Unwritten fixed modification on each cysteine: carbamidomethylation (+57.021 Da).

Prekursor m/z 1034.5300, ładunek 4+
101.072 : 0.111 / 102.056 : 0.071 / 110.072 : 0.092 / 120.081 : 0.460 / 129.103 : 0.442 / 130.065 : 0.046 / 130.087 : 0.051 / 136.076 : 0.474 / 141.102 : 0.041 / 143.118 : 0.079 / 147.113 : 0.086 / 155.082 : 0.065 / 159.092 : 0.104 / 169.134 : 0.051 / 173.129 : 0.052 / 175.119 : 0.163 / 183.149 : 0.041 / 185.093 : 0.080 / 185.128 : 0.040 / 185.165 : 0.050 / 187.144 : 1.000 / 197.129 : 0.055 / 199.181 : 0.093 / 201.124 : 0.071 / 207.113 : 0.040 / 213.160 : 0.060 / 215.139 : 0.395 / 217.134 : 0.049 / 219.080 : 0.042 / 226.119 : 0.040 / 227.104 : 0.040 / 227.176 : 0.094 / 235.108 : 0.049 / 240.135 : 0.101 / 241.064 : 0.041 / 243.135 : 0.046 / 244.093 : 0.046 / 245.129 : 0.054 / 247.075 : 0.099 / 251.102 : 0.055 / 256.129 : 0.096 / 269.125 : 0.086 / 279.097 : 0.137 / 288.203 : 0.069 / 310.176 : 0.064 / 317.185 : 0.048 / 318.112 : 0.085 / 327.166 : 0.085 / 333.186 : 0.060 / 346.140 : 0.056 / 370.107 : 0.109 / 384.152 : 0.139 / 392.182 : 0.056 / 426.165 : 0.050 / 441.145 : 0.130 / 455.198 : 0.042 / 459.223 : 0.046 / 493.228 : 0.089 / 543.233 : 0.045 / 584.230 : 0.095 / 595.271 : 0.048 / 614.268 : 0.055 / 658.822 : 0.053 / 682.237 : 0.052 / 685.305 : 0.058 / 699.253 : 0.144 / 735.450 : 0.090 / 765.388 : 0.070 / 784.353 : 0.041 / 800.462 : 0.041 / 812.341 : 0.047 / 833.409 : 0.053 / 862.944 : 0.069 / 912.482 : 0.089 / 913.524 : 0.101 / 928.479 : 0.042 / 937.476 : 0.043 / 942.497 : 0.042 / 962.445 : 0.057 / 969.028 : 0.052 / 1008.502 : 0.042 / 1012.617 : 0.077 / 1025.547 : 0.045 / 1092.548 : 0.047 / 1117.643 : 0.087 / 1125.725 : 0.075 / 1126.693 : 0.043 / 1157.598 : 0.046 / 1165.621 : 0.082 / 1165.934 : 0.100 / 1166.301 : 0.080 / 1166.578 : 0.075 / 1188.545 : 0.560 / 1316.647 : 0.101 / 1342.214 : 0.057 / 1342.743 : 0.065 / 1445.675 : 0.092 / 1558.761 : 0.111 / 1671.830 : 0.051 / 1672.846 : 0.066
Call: TLYDFPGNDAEDLPFKKGEILVIIEKPEEQWWSAR with an M+1 precursor
Confidence: 90%
Could also be: none
Modified residues: none | Molecular formula: C192H285N45O57 | Calculated monoisotopic mass: 4133.0786 Da | Bond coverage: 14 of 34 | Protein: Crk-like protein (CRKL, P46109) | Residues: 130-164 | Neutral mass: 4134.091 Da (M+1 peak) | Residues the ladder does not order: T1-L2, Y3-D4, P6-L13, P14-I20, L21-V22, P27-E28, Q30-W32, S33-A34
Fragment ions: 175.119 -> y1, 333.186 -> y3, 833.409 -> y6, 962.445 -> y7, 1188.545 -> y9, 1316.647 -> y10, 658.822 -> y10²⁺, 1445.675 -> y11, 1558.761 -> y12, 1671.830 -> y13, 942.497 -> y15²⁺, 1342.214 -> y22²⁺, 1165.621 -> y30³⁺, 215.139 -> b2, 493.228 -> b4, 197.129 -> b2-H2O, 187.144 -> a2, 155.082 -> internal PG, 185.165 -> internal LV-CO, 199.181 -> internal IL-CO, 213.160 -> internal LV, 217.134 -> internal FP-CO, 227.104 -> internal PE, 227.176 -> internal IL, 243.135 -> internal EI, 245.129 -> internal FP, 251.102 -> internal YD-CO, 269.125 -> internal PGN, 279.097 -> internal YD, 384.152 -> internal PGND, 392.182 -> internal LYD, 426.165 -> internal YDF, 584.230 -> internal PGNDAE, 101.072 -> imm. Q, 102.056 -> imm. E, 120.081 -> imm. F, 136.076 -> imm. Y, 159.092 -> imm. W, 1672.846 -> y13 M+1

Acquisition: The sample was obtained from Homo sapiens. Digestion of the proteins employed trypsin. Spectra were acquired by HCD fragmentation.